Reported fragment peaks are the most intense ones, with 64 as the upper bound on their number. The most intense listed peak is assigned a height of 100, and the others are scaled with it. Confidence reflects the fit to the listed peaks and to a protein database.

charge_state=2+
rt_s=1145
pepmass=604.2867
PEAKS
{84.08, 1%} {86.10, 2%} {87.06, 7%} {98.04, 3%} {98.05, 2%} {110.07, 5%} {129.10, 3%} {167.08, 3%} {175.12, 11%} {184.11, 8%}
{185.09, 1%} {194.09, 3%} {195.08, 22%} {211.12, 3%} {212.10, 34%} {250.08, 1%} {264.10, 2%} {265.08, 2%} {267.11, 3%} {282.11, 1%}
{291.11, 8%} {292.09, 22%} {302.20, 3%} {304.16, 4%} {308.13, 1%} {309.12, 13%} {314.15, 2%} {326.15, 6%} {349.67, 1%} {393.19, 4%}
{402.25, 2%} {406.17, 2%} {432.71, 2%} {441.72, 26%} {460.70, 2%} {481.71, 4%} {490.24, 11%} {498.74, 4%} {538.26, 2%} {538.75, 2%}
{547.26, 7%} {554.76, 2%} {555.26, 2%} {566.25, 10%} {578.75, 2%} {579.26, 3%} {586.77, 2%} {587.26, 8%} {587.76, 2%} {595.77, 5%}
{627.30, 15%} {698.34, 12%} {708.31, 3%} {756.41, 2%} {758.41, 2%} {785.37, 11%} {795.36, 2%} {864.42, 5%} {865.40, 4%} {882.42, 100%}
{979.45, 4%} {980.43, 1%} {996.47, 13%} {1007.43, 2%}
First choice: NPNPSAHWER
Est. probability: 99%
Alternative assignments: -
Mods: none | Theoretical neutral mass: 1206.5530 Da | Backbone bonds with an ion: 9 of 9 | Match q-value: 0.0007 | Observed mass: 1206.559 Da | Order not shown by the fragments: none
Explained peaks: y1+ at 175.12, y2+ at 304.16, y3+ at 490.24, y4+ at 627.30, y5+ at 698.34, y5++ at 349.67, y6+ at 785.37, y6++ at 393.19, y7+ at 882.42, y7++ at 441.72, y8+ at 996.47, y8++ at 498.74, y9++ at 547.26, b2+ at 212.10, b3+ at 326.15, y7-H2O+ at 864.42, y7-NH3+ at 865.40, y7-H2O++ at 432.71, y8-NH3+ at 979.45, y9-H2O++ at 538.26, y9-NH3++ at 538.75, b2-H2O+ at 194.09, b2-NH3+ at 195.08, b3-H2O+ at 308.13, b3-NH3+ at 309.12, b4-NH3+ at 406.17, a1+ at 87.06, a2+ at 184.11, precursor-NH3++ at 595.77, PS-H2O internal at 167.08, PS internal at 185.09, PSAHW internal at 579.26, PSAHWE internal at 708.31, H immonium at 110.07

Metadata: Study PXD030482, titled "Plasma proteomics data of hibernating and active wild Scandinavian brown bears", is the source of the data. Taxonomy: Ursus arctos arctos. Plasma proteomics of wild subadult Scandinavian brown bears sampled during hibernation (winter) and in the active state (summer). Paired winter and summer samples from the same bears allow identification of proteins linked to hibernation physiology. Conditions of this sample: material: blood plasma (EDTA); extract: 50K MWCO filter permeate. For digestion, trypsin was used. Precursors were fragmented using HCD; instrument: Q Exactive HF.